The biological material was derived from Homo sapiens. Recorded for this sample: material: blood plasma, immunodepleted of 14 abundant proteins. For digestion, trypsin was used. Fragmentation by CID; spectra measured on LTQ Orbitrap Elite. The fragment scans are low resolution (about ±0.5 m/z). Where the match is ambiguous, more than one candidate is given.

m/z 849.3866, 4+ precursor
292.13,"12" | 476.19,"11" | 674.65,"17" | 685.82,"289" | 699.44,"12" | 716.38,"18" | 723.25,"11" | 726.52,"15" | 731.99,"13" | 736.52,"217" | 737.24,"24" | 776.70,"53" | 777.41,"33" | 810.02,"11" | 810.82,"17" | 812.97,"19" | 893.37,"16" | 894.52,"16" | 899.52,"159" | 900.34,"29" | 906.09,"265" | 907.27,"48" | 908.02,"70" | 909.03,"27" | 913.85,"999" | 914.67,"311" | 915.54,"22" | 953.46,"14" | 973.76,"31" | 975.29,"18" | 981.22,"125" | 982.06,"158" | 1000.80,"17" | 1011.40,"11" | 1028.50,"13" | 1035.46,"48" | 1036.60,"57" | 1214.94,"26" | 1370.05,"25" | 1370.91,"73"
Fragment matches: -
Proposed peptide: unidentified
Measured neutral mass: 3393.517 Da